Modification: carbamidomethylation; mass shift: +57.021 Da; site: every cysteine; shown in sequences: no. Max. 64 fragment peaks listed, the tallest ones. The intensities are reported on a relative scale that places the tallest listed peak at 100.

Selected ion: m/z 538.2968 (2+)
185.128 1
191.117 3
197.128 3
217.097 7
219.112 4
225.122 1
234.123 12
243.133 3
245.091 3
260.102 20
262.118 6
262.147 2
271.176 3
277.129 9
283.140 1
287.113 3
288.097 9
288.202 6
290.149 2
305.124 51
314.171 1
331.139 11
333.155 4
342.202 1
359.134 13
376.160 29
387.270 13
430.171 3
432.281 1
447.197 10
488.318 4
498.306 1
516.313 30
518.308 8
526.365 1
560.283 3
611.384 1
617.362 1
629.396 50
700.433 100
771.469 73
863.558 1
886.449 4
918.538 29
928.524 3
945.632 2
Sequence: [+43.0058]-NFAALEVLR - 0.99
PTMs: carbamylation on the N-terminus | Elemental formula: C48H78N14O14 | Error: -2.9 ppm | Explained intensity: 83% | Bond coverage: 7 of 8 | Protein: UDP-N-acetylhexosamine pyrophosphorylase-like protein 1 (UAP1L1, Q3KQV9) | Location: 394-402 | Species: Homo sapiens
Annotation: 185.128 = int AL | 191.117 = int FA-CO | 219.112 = int FA | 225.122 = int LE-H2O | 243.133 = int LE | 271.176 = y2-NH3 | 277.129 = a2 | 287.113 = b2-H2O | 288.097 = b2-NH3 | 288.202 = y2 | 290.149 = int FAA | 305.124 = b2 | 314.171 = int ALE | 342.202 = int LEV | 359.134 = b3-NH3 | 376.160 = b3 | 387.270 = y3 | 430.171 = b4-NH3 | 447.197 = b4 | 498.306 = y4-H2O | 516.313 = y4 | 560.283 = b5 | 611.384 = y5-H2O | 629.396 = y5 | 700.433 = y6 | 771.469 = y7 | 918.538 = y8

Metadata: Derived from Homo sapiens. Recorded for this sample: strain: BT-474; material: cultured breast cancer cells; extract: full proteome, hydrophilic strong anion exchange fractionation; fraction: 6. For digestion, trypsin was used. Precursor fragmentation: HCD.